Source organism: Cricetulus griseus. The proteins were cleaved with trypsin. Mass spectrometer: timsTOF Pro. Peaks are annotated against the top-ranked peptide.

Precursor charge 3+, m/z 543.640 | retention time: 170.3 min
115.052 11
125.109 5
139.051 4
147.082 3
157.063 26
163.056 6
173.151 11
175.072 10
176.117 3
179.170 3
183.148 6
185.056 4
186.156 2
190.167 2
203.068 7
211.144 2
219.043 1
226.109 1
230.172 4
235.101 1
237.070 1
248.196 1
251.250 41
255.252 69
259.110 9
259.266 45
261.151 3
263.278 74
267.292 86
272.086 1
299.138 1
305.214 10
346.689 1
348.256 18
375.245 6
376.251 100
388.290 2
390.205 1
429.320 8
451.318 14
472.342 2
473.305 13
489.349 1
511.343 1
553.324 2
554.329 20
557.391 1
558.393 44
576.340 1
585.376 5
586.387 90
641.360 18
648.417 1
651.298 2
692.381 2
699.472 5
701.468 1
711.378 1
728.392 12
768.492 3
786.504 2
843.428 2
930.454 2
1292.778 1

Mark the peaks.
* 451.318 = y1
* 554.329 = y2
* 641.360 = y3
* 728.392 = y4
* 930.454 = y6
* 376.251 = b1
* 473.305 = b2
* 586.387 = b3
* 699.472 = b4
* 786.504 = b5
* 768.492 = b5-H2O
* 348.256 = a1
* 558.393 = a3
* 175.072 = internal SS
* 183.148 = internal PI-CO
* 185.056 = internal SD-H2O
* 203.068 = internal SD
* 211.144 = internal PI
* 305.214 = cleaved tag

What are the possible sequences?
(+304.21)-APILSDSSCK(+304.21)
Probability correct: 99%

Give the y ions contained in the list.
y1, y2, y3, y4 and y6.

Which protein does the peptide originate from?
Serine protease 1 (PRSS1, P00760, Bos taurus), residues 163 to 172; the same sequence is also encoded elsewhere (other genes: 1).